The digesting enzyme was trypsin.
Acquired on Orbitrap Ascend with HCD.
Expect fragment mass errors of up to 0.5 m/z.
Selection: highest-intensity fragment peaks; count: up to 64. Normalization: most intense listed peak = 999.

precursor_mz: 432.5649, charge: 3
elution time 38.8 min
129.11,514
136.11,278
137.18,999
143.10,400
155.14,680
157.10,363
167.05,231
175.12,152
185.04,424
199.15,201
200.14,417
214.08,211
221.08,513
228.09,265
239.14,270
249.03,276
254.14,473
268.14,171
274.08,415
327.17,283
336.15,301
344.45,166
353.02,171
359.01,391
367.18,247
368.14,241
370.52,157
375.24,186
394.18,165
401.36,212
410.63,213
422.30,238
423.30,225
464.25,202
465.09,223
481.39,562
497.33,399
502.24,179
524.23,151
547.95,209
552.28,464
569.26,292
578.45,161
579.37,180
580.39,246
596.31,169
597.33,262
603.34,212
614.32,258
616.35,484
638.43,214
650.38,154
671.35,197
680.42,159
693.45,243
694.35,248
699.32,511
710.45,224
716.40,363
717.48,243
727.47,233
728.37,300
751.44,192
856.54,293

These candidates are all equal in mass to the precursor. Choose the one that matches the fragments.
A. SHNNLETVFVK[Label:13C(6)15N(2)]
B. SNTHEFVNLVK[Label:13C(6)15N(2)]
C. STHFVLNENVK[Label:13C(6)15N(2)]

Candidate B. Tally of matched b and y ions: 4 for A, 14 for B and 7 for C.

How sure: 99%
Marked peaks: 155.14 = y_1, 254.14 = y_2, 367.18 = y_3, 481.39 = y_4, 580.39 = y_5, 727.47 = y_6, 856.54 = y_7, 497.33 = y_8^2, 547.95 = y_9^2, 569.26 = b_5, 716.40 = b_6, 359.01 = b_6^2, 137.18 = y_1-H2O, 710.45 = y_6-NH3, 185.04 = b_2-NH3